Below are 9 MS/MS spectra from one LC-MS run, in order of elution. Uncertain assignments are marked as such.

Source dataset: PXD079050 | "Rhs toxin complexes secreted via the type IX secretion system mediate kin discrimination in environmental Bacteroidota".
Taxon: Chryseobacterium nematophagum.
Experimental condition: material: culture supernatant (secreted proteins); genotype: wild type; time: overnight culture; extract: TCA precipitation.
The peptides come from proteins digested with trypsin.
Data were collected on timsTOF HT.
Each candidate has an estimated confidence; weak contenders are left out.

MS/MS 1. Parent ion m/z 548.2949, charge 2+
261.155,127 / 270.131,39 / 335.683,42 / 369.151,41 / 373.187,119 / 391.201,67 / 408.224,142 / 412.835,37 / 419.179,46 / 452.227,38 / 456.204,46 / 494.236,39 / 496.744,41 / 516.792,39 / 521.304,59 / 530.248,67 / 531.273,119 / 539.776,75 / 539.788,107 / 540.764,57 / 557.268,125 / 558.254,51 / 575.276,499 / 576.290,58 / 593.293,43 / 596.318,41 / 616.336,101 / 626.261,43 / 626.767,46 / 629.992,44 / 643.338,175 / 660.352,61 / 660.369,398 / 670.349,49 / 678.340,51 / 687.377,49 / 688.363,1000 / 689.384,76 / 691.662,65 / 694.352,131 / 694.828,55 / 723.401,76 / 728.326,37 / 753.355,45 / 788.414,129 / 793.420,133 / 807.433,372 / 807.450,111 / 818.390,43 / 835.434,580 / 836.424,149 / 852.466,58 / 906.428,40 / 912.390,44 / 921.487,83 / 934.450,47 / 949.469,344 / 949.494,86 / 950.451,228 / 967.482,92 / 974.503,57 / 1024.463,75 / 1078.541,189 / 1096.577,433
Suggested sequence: RTDTTIFNK
Est. probability: 98%
Other candidates: n/a
Modifications: none
Calculated mass: 1094.5720 Da
Intensity explained: 53%
Backbone bonds with an ion: 5 of 8
Species: Chryseobacterium nematophagum
Residues the ladder does not order: R1-D3
Ions assigned:
y(2) 261.16
b(6)-H2O^2 335.68
b(3) 373.19
y(3)-NH3 391.20
y(3) 408.22
internal TDTT 419.18
y(4) 521.30
precursor-NH3^2 539.78
b(5)-H2O 557.27
b(5)-NH3 558.25
b(5) 575.28
a(6) 660.37
b(6)-H2O 670.35
b(6) 688.36
y(6) 723.40
a(7) 807.43
b(7)-NH3 818.39
b(7) 835.43
b(8) 949.47

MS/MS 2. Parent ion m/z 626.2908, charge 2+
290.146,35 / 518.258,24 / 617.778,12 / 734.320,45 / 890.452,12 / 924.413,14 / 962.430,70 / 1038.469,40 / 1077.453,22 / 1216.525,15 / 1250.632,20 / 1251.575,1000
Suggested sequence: GRNGSFDIDDR
Est. probability: 99%
Other candidates: n/a
Modifications: none
Calculated mass: 1250.5640 Da
Intensity explained: 93%
Backbone bonds with an ion: 4 of 10
Residues the ladder does not order: G1-N3, G4-D7, I8-D9
Ions assigned:
y(2) 290.15
y(4) 518.26
precursor-NH3^2 617.78
b(7) 734.32
y(8) 924.41
b(9) 962.43
b(10) 1077.45
precursor 1251.58

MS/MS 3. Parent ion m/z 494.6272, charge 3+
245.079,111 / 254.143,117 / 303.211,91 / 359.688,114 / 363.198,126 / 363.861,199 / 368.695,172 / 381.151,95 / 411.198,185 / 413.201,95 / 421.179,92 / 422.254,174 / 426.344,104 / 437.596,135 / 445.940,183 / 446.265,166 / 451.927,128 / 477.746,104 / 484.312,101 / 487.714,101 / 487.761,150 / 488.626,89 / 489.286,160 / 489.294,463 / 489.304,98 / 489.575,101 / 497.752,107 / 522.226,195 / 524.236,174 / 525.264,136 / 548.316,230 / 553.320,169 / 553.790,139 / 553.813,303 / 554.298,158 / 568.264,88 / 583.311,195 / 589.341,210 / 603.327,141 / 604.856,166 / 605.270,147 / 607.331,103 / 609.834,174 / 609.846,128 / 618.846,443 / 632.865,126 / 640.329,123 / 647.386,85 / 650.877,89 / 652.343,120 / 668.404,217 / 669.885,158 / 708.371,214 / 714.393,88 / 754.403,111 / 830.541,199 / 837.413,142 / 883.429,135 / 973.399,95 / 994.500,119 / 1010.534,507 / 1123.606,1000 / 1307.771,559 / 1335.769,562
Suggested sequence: QGD(-18.01)KIQTEKLIVK
Est. probability: 20%
Other candidates: QGDKIQT(-18.01)EKLIVK (10%)
Ions assigned (first sequence):
b(4) 411.20
internal EKLI 484.31
precursor-H2O^3 488.63
b(10)-NH3^2 553.79
b(11)-H2O^2 609.85
b(11)^2 618.85
b(6) 652.34
y(12)-H2O^2 668.40
y(7) 830.54
b(9) 1010.53
b(10) 1123.61
a(12) 1307.77
b(12) 1335.77

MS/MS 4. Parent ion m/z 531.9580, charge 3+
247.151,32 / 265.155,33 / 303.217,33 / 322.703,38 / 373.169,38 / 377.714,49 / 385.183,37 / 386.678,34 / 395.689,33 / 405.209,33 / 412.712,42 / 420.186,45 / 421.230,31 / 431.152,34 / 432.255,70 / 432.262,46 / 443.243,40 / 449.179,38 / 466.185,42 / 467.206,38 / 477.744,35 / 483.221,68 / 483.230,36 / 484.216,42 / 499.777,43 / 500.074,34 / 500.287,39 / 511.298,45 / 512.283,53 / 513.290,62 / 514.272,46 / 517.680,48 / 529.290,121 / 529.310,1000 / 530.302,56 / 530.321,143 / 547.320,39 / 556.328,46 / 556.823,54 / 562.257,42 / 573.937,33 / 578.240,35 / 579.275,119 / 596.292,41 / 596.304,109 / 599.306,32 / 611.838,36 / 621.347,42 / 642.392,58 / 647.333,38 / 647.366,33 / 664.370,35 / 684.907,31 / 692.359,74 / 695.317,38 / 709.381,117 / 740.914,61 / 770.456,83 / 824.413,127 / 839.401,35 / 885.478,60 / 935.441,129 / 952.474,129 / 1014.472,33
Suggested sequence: N(-17.03)QKEIIDQIPEKR
Est. probability: 50%
Other candidates: NQ(-17.03)KEIIDQIPEKR (20%)
Ions assigned (first sequence):
y(4)^2 265.16
y(2) 303.22
b(7)^2 412.71
y(3) 432.26
y(7)^2 443.24
b(4)-NH3 466.19
b(4) 483.22
y(8)^2 499.78
y(4)-H2O 511.30
y(4)-NH3 512.28
y(4) 529.31
y(9)-H2O^2 547.32
y(9)^2 556.33
b(5)-NH3 579.28
b(5) 596.30
y(10)-H2O^2 611.84
y(5) 642.39
y(11)^2 684.91
b(6)-NH3 692.36
b(6) 709.38
y(6) 770.46
b(7) 824.41
y(7) 885.48
b(8)-NH3 935.44
b(8) 952.47

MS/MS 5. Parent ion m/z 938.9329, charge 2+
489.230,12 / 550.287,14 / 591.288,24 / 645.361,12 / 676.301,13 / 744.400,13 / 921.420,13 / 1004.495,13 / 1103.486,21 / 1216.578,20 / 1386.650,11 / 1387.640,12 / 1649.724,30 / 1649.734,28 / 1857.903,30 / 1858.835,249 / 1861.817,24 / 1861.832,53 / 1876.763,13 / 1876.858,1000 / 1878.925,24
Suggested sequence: QVFDGEKGYFDQMGQK
Est. probability: 90%
Other candidates: n/a
Modifications: none
Calculated mass: 1875.8461 Da
Intensity explained: 66%
Backbone bonds with an ion: 4 of 15
Residues the ladder does not order: Q1-V2, F3-D4, G5-E6, K7-D11, Q12-K16
Ions assigned:
y(5) 591.29
b(6) 676.30
y(12) 1387.64
y(14) 1649.72
precursor 1876.86

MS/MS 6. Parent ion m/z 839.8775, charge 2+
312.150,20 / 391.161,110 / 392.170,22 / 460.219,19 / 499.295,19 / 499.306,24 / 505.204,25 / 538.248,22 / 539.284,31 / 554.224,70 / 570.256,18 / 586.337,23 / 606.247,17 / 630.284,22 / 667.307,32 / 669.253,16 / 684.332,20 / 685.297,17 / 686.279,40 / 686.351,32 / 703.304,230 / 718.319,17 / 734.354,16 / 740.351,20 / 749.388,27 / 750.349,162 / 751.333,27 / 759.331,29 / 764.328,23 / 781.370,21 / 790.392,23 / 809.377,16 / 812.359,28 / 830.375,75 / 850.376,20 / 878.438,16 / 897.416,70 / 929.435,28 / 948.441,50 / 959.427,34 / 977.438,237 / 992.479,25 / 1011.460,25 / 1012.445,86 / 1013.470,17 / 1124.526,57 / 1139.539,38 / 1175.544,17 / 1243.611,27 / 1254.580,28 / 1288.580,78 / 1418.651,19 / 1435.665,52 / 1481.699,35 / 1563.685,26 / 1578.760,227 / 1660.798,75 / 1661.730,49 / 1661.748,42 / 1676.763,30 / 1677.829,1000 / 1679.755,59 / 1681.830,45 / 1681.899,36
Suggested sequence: NEFYIN(+0.98)FPSNTM(+15.99)GK
Est. probability: 80%
Other candidates: n/a
Ions assigned:
b(3) 391.16
b(4) 554.22
b(5) 667.31
y(7)-CH4SO 686.35
y(12)^2 718.32
y(7) 750.35
b(6)-H2O 764.33
y(8) 897.42
y(9)-CH4SO 948.44
y(9) 1012.45
y(11) 1288.58
y(12)-NH3 1418.65
y(12) 1435.67

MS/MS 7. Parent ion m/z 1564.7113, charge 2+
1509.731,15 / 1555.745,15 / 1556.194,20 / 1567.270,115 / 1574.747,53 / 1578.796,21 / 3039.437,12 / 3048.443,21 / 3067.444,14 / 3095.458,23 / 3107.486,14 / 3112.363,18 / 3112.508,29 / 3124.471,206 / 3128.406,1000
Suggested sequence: AEYNTLMNNNSLGQ(+0.98)IGSYGSNATNYGFAR
Est. probability: 10%
Other candidates: AEYNTLMNNNSLGQIGSYGSNATNYGFAR with an M+1 precursor (10%); AEYN(+0.98)TLMNNNSLGQIGSYGSNATNYGFAR (5%); AEYNTLMNNN(+0.98)SLGQIGSYGSNATNYGFAR (5%)
Ions assigned (first sequence):
precursor-NH3^2 1556.19
precursor 3128.41

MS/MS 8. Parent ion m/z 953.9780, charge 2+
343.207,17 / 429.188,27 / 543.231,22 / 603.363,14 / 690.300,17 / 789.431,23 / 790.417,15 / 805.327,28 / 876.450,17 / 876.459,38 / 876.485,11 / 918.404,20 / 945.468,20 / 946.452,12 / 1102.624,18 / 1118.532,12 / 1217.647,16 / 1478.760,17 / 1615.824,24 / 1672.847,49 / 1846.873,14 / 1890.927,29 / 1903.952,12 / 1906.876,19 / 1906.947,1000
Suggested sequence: AYGHNFN(+0.98)LLSGEIFPAR
Est. probability: 99%
Other candidates: n/a
Modifications: deamidation on N7
Calculated mass: 1905.9373 Da
Intensity explained: 91%
Backbone bonds with an ion: 11 of 16
Species: Chryseobacterium nematophagum
Residues the ladder does not order: A1-Y2, G11-E12, I13-F14, P15-R17
Ions assigned:
y(3) 343.21
b(4) 429.19
b(5) 543.23
y(5) 603.36
b(6) 690.30
y(7) 789.43
b(7) 805.33
y(8) 876.46
b(8) 918.40
precursor-NH3^2 945.47
y(10) 1102.62
b(10) 1118.53
y(11) 1217.65
y(13) 1478.76
y(14) 1615.82
y(15) 1672.85
precursor 1906.95

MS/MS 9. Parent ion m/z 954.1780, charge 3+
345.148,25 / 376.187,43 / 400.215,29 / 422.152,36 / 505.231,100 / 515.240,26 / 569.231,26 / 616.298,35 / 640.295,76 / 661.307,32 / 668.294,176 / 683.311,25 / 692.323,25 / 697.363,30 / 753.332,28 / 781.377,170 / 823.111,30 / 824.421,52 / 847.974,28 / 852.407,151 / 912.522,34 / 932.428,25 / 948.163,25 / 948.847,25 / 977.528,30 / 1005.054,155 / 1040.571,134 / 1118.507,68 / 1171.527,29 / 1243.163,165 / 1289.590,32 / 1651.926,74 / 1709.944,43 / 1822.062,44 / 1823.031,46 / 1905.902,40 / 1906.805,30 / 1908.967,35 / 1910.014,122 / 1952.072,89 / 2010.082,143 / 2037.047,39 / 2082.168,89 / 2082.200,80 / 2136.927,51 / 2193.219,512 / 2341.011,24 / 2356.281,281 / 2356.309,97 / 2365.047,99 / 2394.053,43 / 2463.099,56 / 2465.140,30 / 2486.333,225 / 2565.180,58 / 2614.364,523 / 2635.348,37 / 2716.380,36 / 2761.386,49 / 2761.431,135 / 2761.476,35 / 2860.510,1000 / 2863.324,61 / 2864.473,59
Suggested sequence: VFEEYLAGELGSLVYKDN(+0.98)KIFPSIK
Est. probability: 55%
Other candidates: n/a
Ions assigned:
b(3) 376.19
b(4) 505.23
a(5) 640.30
b(5) 668.29
b(6) 781.38
a(7) 824.42
b(7) 852.41
precursor-H2O^3 948.16
y(18)^2 1005.05
y(19)^2 1040.57
y(22)^2 1243.16
y(15) 1709.94
y(16) 1823.03
y(17) 1952.07
y(20) 2193.22
y(21) 2356.28
y(23) 2614.36
y(24) 2761.43
precursor 2860.51